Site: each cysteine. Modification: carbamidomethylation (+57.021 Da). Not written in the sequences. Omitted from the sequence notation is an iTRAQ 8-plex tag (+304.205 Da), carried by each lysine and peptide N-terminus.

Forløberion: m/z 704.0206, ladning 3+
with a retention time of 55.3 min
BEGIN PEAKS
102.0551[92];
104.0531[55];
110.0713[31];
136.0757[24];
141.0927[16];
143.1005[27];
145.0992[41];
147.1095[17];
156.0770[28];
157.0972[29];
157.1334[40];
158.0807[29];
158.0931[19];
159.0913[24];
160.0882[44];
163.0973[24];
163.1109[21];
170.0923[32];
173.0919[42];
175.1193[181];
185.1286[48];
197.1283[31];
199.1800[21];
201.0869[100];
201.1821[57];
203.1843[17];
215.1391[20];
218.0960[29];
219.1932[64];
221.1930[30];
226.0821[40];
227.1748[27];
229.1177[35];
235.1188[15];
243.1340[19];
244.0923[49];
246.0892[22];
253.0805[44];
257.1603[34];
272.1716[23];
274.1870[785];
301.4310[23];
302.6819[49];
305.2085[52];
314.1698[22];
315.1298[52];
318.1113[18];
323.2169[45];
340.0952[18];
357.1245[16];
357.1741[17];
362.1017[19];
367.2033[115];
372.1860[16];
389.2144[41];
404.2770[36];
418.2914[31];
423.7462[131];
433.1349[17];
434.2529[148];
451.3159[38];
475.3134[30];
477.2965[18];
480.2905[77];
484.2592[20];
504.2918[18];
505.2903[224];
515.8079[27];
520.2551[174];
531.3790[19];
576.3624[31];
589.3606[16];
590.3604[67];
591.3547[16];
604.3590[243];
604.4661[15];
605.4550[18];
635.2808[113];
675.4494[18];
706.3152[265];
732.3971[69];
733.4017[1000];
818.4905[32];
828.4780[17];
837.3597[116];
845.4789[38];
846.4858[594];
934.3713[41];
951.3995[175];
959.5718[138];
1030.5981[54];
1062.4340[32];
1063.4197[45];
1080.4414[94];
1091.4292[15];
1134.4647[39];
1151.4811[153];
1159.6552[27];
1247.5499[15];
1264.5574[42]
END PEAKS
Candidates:
* EAVEILAENMADMDVR (prob. 99%)
PTMs: only the fixed ones
Precursor error: +0.5 ppm
Explained intensity: 77%
Cleavages seen: 15 of 15
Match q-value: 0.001
Organism: Penaeus vannamei
Order not fixed by the main ion series: none
Ion assignments:
102.0551 → immonium E
104.0531 → immonium M
157.1334 → int(LA-CO)
158.0931 → y1-NH3
173.0919 → int(AE-CO)
175.1193 → y1
185.1286 → int(LA)
199.1800 → int(IL-CO)
201.0869 → int(AE)
215.1391 → int(EI-CO)
218.0960 → int(NM-CO)
226.0821 → int(EN-H2O)
227.1748 → int(IL)
229.1177 → int(VE)
243.1340 → int(EI)
244.0923 → int(EN)
246.0892 → int(NM)
257.1603 → y2-NH3
274.1870 → y2
314.1698 → int(LAE)
315.1298 → int(AEN)
318.1113 → int(MAD)
362.1017 → int(DMD)
372.1860 → y3-NH3
389.2144 → y3
433.1349 → int(ADMD)
434.2529 → b1
477.2965 → a2
505.2903 → b2
520.2551 → y4
576.3624 → a3
604.3590 → b3
635.2808 → y5
706.3152 → y6
733.4017 → b4
818.4905 → a5
828.4780 → b5-H2O
837.3597 → y7
846.4858 → b5
934.3713 → y8-NH3
951.3995 → y8
959.5718 → b6
1030.5981 → b7
1062.4340 → y9-H2O
1063.4197 → y9-NH3
1080.4414 → y9
1134.4647 → y10-NH3
1151.4811 → y10
1159.6552 → b8
1247.5499 → y11-NH3
1264.5574 → y11

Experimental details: Origin (species): Penaeus vannamei. Sample details: material: hepatopancreas; treatment: white spot syndrome virus infection; time: 12 h post infection. The proteins had been digested by trypsin. For these measurements the instrument was Q Exactive HF.